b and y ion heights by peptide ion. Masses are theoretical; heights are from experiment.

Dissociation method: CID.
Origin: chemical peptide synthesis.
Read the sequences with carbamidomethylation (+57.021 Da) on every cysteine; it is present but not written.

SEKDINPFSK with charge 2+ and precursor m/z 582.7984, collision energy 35
Peak: 217.082 / 5 b2
Peak: 234.145 / 7 y2
Peak: 345.177 / 4 b3
Peak: 381.213 / 4 y3
Peak: 392.695 / 1 b7++
Peak: 460.204 / 24 b4
Peak: 466.230 / 14 b8++
Peak: 474.761 / 100 y8++
Peak: 478.266 / 37 y4
Peak: 509.746 / 4 b9++
Peak: 539.282 / 7 y9++
Peak: 573.288 / 60 b5
Peak: 592.309 / 16 y5
Peak: 687.331 / 14 b6
Peak: 705.393 / 27 y6
Peak: 820.420 / 61 y7
Peak: 931.452 / 8 b8
Peak: 948.515 / 16 y8
Peak: 1018.484 / 6 b9

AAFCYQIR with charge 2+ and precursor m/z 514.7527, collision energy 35
Peak: 175.119 / 3 y1
Peak: 288.203 / 6 y2
Peak: 290.150 / 4 b3
Peak: 370.181 / 1 y5++
Peak: 416.262 / 7 y3
Peak: 443.716 / 100 y6++
Peak: 450.181 / 6 b4
Peak: 479.234 / 5 y7++
Peak: 579.325 / 20 y4
Peak: 613.244 / 3 b5
Peak: 739.356 / 20 y5
Peak: 741.302 / 4 b6
Peak: 854.387 / 6 b7
Peak: 886.424 / 11 y6

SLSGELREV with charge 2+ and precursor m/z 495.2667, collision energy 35
Peak: 201.123 / 25 b2
Peak: 247.129 / 3 y2
Peak: 288.155 / 8 b3
Peak: 345.177 / 1 b4
Peak: 395.209 / 25 y7++
Peak: 403.230 / 13 y3
Peak: 436.727 / 14 b8++
Peak: 451.751 / 2 y8++
Peak: 474.219 / 8 b5
Peak: 516.314 / 18 y4
Peak: 587.304 / 4 b6
Peak: 645.357 / 6 y5
Peak: 702.378 / 19 y6
Peak: 743.405 / 12 b7
Peak: 789.410 / 100 y7
Peak: 872.447 / 9 b8

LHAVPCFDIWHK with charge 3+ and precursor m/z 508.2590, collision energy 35
Peak: 235.629 / 1 y3++
Peak: 251.150 / 31 b2
Peak: 259.658 / 1 b5++
Peak: 284.172 / 3 y2
Peak: 292.171 / 7 y4++
Peak: 322.187 / 8 b3
Peak: 339.673 / 2 b6++
Peak: 349.685 / 1 y5++
Peak: 413.207 / 2 b7++
Peak: 421.256 / 16 b4
Peak: 423.219 / 7 y6++
Peak: 470.251 / 74 y3
Peak: 518.309 / 2 b5
Peak: 527.263 / 2 b9++
Peak: 551.761 / 100 y8++
Peak: 583.335 / 8 y4
Peak: 601.295 / 9 y9++
Peak: 620.303 / 2 b10++
Peak: 636.813 / 53 y10++
Peak: 678.339 / 9 b6
Peak: 688.832 / 11 b11++
Peak: 698.362 / 20 y5
Peak: 705.343 / 7 y11++
Peak: 825.408 / 1 b7
Peak: 845.430 / 9 y6
Peak: 940.435 / 5 b8
Peak: 1053.519 / 1 b9
Peak: 1102.514 / 5 y8

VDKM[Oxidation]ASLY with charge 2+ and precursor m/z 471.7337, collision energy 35
Peak: 182.081 / 57 y1
Peak: 215.103 / 15 b2
Peak: 295.165 / 16 y2
Peak: 324.655 / 3 b6++
Peak: 343.198 / 3 b3
Peak: 381.197 / 13 b7++
Peak: 382.197 / 42 y3
Peak: 422.199 / 2 y7++
Peak: 453.234 / 13 y4
Peak: 490.233 / 3 b4
Peak: 561.270 / 18 b5
Peak: 600.270 / 3 y5
Peak: 648.302 / 20 b6
Peak: 728.365 / 39 y6
Peak: 761.386 / 100 b7
Peak: 843.392 / 17 y7

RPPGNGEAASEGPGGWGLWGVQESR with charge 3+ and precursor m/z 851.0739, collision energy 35
Peak: 262.151 / 4 y2
Peak: 390.193 / 2 b8++
Peak: 391.194 / 6 y3
Peak: 408.235 / 1 b4
Peak: 425.712 / 1 b9++
Peak: 431.214 / 4 y7++
Peak: 469.228 / 3 b10++
Peak: 487.756 / 1 y8++
Peak: 516.267 / 4 y9++
Peak: 519.252 / 31 y4
Peak: 522.278 / 4 b5
Peak: 533.749 / 3 b11++
Peak: 562.260 / 10 b12++
Peak: 579.300 / 1 b6
Peak: 609.307 / 12 y10++
Peak: 610.786 / 6 b13++
Peak: 618.321 / 7 y5
Peak: 637.817 / 8 y11++
Peak: 639.297 / 13 b14++
Peak: 666.328 / 3 y12++
Peak: 667.808 / 24 b15++
Peak: 675.342 / 70 y6
Peak: 708.342 / 7 b7
Peak: 714.855 / 43 y13++
Peak: 743.365 / 47 y14++
Peak: 760.847 / 54 b16++
Peak: 779.379 / 8 b8
Peak: 789.358 / 22 b17++
Peak: 807.887 / 17 y15++
Peak: 845.900 / 2 b18++
Peak: 861.421 / 55 y7
Peak: 886.921 / 2 y17++
Peak: 922.440 / 5 y18++
Peak: 937.449 / 5 b10
Peak: 938.940 / 100 b19++
Peak: 967.451 / 20 b20++
Peak: 974.505 / 15 y8
Peak: 986.961 / 3 y19++
Peak: 1015.472 / 3 y20++
Peak: 1016.985 / 64 b21++
Peak: 1031.527 / 71 y9
Peak: 1066.491 / 23 b11
Peak: 1072.493 / 8 y21++
Peak: 1081.014 / 7 b22++
Peak: 1101.004 / 3 y22++
Peak: 1123.513 / 19 b12
Peak: 1145.535 / 21 b23++
Peak: 1149.530 / 8 y23++
Peak: 1189.051 / 5 b24++
Peak: 1198.057 / 1 y24++
Peak: 1217.606 / 10 y10
Peak: 1220.565 / 2 b13
Peak: 1274.628 / 8 y11
Peak: 1277.587 / 2 b14
Peak: 1331.649 / 1 y12
Peak: 1334.608 / 7 b15
Peak: 1428.702 / 6 y13
Peak: 1485.723 / 4 y14
Peak: 1520.688 / 3 b16
Peak: 1577.709 / 1 b17
Peak: 1690.793 / 1 b18